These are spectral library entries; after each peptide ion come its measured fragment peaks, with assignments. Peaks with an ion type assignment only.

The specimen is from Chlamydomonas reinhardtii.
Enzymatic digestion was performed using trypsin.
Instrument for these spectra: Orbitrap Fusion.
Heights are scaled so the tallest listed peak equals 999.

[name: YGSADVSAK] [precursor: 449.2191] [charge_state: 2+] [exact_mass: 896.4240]
m/z (Th),Relative intensity,assignment
136.076,999,imm(Y)
147.113,79,y1
193.097,64,a2
218.150,46,y2
221.092,173,b2
305.182,220,y3
404.250,155,y4
519.277,93,y5
590.315,124,y6
677.348,237,y7
734.368,550,y8
$$$$
Match confidence: 99%

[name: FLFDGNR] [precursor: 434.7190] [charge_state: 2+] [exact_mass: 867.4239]
m/z (Th),Relative intensity,assignment
120.081,879,imm(F)
158.092,25,y1-NH3
175.119,97,y1
233.165,729,a2
261.159,137,b2
263.103,25,FD internal
272.135,24,y2-NH3
329.157,35,y3-NH3
346.183,471,y3
361.185,25,y6++
444.183,27,y4-NH3
461.210,245,y4
590.268,33,y5-H2O
591.250,37,y5-NH3
608.278,999,y5
721.362,156,y6
$$$$
Match confidence: 99%

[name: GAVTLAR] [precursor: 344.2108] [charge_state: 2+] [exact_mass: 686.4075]
m/z (Th),Relative intensity,assignment
101.071,51,a2
129.066,41,b2
158.092,49,y1-NH3
173.128,51,VT-CO internal
175.119,332,y1
183.113,51,VT-H2O internal
187.144,164,TL-CO internal
201.123,51,VT internal
215.138,59,TL internal
228.134,50,b3
229.129,192,y2-NH3
246.156,100,y2
306.694,37,y6-H2O++
342.214,34,y3-NH3
359.240,266,y3
443.262,46,y4-NH3
460.287,999,y4
541.346,48,y5-H2O
559.356,187,y5
$$$$
Match confidence: 98%

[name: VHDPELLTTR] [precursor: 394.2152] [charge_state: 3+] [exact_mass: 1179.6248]
m/z (Th),Relative intensity,assignment
110.071,204,imm(H)
158.092,127,y1-NH3
175.119,432,y1
213.087,68,DP internal
215.139,58,LT internal
227.102,62,PE internal
237.134,473,b2
253.093,221,HD internal
259.140,91,y2-NH3
276.166,188,y2
334.151,47,b3-H2O
342.129,98,DPE internal
352.161,680,b3
360.188,47,y3-NH3
377.214,999,y3
449.214,131,b4
472.288,135,y4-H2O
490.298,627,y4
550.263,53,a5
578.257,488,b5
585.373,66,y5-H2O
603.382,146,y5
663.348,59,a6
691.340,287,b6
$$$$
Match confidence: 99%